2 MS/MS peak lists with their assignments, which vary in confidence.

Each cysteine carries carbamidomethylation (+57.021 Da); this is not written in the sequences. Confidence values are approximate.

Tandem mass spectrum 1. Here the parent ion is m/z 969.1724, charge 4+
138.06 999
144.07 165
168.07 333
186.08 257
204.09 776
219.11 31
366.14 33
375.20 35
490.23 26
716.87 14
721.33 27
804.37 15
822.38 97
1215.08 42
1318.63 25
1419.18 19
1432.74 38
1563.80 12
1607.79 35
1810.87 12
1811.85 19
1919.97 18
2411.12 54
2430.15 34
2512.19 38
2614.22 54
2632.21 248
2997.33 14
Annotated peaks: none made
Putative IDs: unknown

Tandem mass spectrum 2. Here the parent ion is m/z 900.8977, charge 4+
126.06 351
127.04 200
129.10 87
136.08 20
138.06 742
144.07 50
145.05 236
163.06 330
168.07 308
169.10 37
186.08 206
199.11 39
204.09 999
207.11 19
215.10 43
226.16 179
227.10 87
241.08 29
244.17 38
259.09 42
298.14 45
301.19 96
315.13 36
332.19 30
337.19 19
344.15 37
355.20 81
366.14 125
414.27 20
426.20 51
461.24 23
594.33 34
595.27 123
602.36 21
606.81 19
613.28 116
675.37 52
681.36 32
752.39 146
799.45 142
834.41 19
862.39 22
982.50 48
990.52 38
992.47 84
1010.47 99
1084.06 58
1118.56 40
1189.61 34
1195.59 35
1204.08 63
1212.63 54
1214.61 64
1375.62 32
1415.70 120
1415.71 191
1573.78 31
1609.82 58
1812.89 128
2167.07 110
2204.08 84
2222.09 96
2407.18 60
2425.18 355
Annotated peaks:
ion	m/z
y2 +PK	244.17
y3 +G	301.19
y4 +L	414.27
y6 +ST	602.36
y12	1212.63
y12^2	606.81
y17	1609.82
y20^2 +PKE	982.50
b2 +EE	259.09
b5 +PKE	613.28
b10	1010.47
y1-H2O	129.10
y2-H2O	226.16
y12-NH3	1195.59
b2-H2O	241.08
b5-H2O	595.27
b5-H2O^2	298.14
b8-H2O	834.41
b10-H2O	992.47
HexNAc fragment oxonium	138.06
HexNAc fragment oxonium	144.07
HexNAc-2H2O oxonium	168.07
HexNAc-H2O oxonium	186.08
HexNAc oxonium	204.09
HexHexNAc oxonium	366.14
Y0	2222.09
Y1	2425.18
internal PA	169.10
internal EP-CO	199.11
internal EP	227.10
internal EPK-H2O	337.19
internal EPK	355.20
internal PEAQ	426.20
internal PKEPAA	594.33
Putative IDs:
* EEPKEPAASAPEAQAN(HexNAc2Hex6)STLGPK (90%)

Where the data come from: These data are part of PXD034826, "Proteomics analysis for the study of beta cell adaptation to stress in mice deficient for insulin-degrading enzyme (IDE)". The sample was prepared from Mus musculus. Peptides were generated by digestion with trypsin. Mass spectrometer used: timsTOF. These are deconvoluted peaks, so an ion of higher charge, the precursor included, can appear at its 1+ m/z.